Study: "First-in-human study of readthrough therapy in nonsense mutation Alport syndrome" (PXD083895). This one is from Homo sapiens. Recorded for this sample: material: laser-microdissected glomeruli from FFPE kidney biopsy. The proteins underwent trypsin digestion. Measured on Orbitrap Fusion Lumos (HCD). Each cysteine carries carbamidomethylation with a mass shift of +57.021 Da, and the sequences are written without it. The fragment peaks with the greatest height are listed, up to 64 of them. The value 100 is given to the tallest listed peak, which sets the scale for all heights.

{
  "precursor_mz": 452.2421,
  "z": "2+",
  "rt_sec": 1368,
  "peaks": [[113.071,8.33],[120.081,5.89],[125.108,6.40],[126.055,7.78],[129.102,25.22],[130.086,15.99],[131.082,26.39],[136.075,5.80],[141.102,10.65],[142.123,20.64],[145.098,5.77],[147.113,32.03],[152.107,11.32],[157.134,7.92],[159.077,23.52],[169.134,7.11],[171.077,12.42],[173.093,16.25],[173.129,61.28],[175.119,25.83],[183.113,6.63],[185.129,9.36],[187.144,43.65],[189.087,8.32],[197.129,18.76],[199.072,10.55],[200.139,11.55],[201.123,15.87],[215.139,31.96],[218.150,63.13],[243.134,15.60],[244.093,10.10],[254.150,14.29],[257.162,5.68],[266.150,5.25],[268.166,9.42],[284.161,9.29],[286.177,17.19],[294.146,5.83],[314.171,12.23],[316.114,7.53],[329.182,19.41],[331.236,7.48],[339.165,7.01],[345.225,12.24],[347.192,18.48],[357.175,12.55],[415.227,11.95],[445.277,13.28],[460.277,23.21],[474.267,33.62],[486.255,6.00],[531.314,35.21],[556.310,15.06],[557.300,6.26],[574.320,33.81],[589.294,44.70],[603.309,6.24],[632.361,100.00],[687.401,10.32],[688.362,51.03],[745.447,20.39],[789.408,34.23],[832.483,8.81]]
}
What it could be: {"EKADIEAK": "secure"}
Modifications: none
Elemental formula: C38H66N10O15
Precursor error: -1.4 ppm
Matched intensity: 19%
Source protein: F-BAR and double SH3 domains protein 2 (FCHSD2, O94868)
Protein's organism: Homo sapiens
Measured neutral mass: 902.470 Da
Fragment ions:
147.113 → y1 +K
218.150 → y2 +A
347.192 → y3 +E
460.277 → y4 +I
329.182 → b3 +EKA
129.102 → y1-H2O
130.086 → y1-NH3
200.139 → y2-H2O
201.123 → y2-NH3